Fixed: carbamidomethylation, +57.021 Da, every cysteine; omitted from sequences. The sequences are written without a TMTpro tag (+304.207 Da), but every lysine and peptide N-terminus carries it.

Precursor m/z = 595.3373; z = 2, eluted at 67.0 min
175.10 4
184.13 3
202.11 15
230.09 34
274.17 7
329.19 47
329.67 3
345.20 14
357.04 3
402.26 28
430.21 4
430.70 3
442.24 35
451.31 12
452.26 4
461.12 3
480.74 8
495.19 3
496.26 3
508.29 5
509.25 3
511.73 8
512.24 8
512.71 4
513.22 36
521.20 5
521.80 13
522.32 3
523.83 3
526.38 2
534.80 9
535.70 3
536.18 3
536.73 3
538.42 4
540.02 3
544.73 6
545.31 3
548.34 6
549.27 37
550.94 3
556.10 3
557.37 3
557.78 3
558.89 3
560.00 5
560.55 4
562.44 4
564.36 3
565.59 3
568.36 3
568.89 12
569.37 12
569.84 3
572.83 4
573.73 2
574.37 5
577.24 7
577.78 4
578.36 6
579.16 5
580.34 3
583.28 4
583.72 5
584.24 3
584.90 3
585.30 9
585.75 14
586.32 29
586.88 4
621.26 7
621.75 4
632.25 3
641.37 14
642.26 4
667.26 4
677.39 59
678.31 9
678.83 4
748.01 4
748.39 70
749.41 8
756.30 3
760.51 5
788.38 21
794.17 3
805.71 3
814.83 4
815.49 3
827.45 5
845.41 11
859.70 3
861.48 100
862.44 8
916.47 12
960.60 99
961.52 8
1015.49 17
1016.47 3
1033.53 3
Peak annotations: b(5) = 861.48 | b(4) = 748.39 | y(3) = 329.19 | b(2) = 549.27 | y(4) = 442.24 | p-H2O^2+ = 586.32 | b(7) = 1015.49 | y(6) = 641.37 | b(5) M+1 = 862.44 | b(4) M+1 = 749.41 | y(1) = 175.10 | b(1) = 452.26 | y(6) M+1 = 642.26 | b(7) M+1 = 1016.47
Leading candidate: M[Oxidation]PAQLGPR - 80% / PM[Oxidation]AQLGPR - 10%

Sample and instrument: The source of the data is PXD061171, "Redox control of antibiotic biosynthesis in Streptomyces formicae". Species of origin: Streptomyces formicae. Experimental condition: material: whole-cell biomass; medium: SFM agar; time: 5 days growth. The digest was prepared with trypsin. Instrument: Orbitrap Eclipse (fragmentation by CID). The fragment scans are low resolution (about ±0.5 m/z).